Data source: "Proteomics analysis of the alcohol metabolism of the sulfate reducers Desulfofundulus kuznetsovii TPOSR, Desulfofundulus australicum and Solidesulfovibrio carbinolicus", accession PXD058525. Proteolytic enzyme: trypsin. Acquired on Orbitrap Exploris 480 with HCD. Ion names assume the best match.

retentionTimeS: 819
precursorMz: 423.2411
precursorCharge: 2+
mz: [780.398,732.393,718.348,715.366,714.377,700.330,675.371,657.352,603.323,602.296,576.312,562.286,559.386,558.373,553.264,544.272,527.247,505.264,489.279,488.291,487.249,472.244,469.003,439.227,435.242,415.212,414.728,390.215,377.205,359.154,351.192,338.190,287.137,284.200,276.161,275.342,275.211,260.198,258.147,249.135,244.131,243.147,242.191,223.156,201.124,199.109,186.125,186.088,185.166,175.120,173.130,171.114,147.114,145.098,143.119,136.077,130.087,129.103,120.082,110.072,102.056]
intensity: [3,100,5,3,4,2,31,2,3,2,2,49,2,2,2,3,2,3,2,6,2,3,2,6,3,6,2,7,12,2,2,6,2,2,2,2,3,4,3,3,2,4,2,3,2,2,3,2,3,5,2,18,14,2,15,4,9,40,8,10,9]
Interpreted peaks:
| m/z | ion |
|---|---|
| 147.114 | y1 |
| 377.205 | y3 |
| 505.264 | y4 |
| 562.286 | y5 |
| 675.371 | y6 |
| 338.190 | y6++ |
| 732.393 | y7 |
| 171.114 | b2 |
| 284.200 | b3 |
| 129.103 | y1-H2O |
| 130.087 | y1-NH3 |
| 258.147 | y2-H2O |
| 487.249 | y4-H2O |
| 244.131 | y4-H2O++ |
| 544.272 | y5-H2O |
| 714.377 | y7-H2O |
| 715.366 | y7-NH3 |
| 143.119 | a2 |
| 414.728 | precursor-NH3++ |
| 186.088 | internal GQ |
| 287.137 | internal GQT |
| 102.056 | Imm-E |
Proposed peptide: LGLGQTEK
Probability correct: 99%
PTMs: none
Formula: C36H64N10O13
Mass error: +2.6 ppm
Share of listed intensity explained: 72%
Bonds covered: 6 of 7
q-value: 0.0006